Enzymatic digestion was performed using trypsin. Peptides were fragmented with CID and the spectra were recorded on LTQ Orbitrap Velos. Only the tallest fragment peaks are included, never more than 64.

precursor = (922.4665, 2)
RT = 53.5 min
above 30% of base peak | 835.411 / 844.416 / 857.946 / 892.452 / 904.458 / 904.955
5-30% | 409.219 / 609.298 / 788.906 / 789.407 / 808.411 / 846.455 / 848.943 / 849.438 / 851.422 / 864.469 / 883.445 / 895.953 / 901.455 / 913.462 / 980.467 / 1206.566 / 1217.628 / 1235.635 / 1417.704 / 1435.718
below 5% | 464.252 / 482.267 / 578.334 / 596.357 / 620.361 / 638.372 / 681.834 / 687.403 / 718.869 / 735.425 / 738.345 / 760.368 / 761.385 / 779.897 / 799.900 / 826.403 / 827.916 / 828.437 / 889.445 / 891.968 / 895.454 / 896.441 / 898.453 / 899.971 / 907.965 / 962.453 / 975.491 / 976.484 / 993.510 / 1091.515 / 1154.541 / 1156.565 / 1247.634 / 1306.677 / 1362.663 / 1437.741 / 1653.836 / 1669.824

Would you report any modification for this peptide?
Yes. To report: deamidation on Q1.

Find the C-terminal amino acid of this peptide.
Arginine, symbol R.

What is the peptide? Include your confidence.
Q[Deamidated]VPRRPEEIEAESFR
P(correct): 0.99

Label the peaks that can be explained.
- 409.22: y3
- 482.27: b4
- 609.30: y5
- 620.36: b5-H2O
- 638.37: b5
- 681.83: y11²⁺
- 735.43: b6
- 738.35: y6
- 799.90: y13-NH3²⁺
- 808.41: y13²⁺
- 826.40: b14-H2O²⁺
- 835.41: b14²⁺
- 846.46: b7-H2O
- 848.94: y14-H2O²⁺
- 849.44: y14-NH3²⁺
- 851.42: y7
- 857.95: y14²⁺
- 864.47: b7
- 913.46: p-H2O²⁺
- 962.45: y8-H2O
- 975.49: b8-H2O
- 976.48: b8-NH3
- 980.47: y8
- 993.51: b8
- 1206.57: y10
- 1217.63: b10-H2O
- 1235.64: b10
- 1306.68: b11
- 1362.66: y11
- 1417.70: b12-H2O
- 1435.72: b12
- 1669.82: b14

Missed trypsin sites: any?
The number of missed sites is 1: after R4.

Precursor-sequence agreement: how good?
Error -2.2 ppm vs. calculated m/z 922.4685.